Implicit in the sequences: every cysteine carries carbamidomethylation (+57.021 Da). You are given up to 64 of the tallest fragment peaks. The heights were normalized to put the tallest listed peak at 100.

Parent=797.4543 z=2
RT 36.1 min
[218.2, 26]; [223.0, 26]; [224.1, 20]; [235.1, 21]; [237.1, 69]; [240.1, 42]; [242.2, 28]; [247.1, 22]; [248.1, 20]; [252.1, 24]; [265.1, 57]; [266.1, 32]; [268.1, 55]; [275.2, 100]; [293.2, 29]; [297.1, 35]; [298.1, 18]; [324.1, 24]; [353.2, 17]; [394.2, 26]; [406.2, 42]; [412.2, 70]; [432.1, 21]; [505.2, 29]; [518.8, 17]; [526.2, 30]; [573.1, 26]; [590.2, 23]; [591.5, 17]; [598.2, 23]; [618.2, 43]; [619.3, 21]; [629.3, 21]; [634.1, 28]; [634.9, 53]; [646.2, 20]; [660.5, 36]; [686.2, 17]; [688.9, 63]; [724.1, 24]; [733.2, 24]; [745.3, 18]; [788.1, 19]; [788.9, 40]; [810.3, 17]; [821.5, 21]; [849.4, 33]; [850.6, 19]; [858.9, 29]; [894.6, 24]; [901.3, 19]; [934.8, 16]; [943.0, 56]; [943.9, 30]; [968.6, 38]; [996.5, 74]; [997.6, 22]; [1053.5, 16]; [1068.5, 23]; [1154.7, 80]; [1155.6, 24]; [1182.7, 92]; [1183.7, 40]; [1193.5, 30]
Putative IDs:
#1 LQQRPLLFWHGAK, 99%
Matched intensity: 37%
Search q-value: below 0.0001
From protein: Putative esterase YitV (yitV, P70948)
Position in protein: 188-200
Organism: Bacillus subtilis
Neutral mass: 1592.894 Da
Order not fixed by the main ion series: L1-Q2, Q3-R4, P5-L7, A12-K13
Fragment matches: 218.2 [y2], 275.2 [y3], 412.2 [y4], 598.2 [y5], 745.3 [y6], 1068.5 [y9], 242.2 [b2], 526.2 [b4], 849.4 [b7], 996.5 [b8], 1182.7 [b9], 660.5 [b10++], 688.9 [b11++], 394.2 [y4-H2O], 353.2 [b3-NH3], 821.5 [a7], 788.9 [prec-H2O++], 997.6 [b8 isotope], 1183.7 [b9 isotope]

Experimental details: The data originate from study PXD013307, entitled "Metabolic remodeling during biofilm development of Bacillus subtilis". Sampled organism(s): Bacillus subtilis subsp. subtilis NCIB 3610 = ATCC 6051 = DSM 10. Experimental condition: strain: NCIB 3610; material: pellicle biofilm cells; time: 28 h. Peptides were produced with trypsin as the protease. Fragmentation was done with HCD. Expect fragment mass errors of up to 0.5 m/z.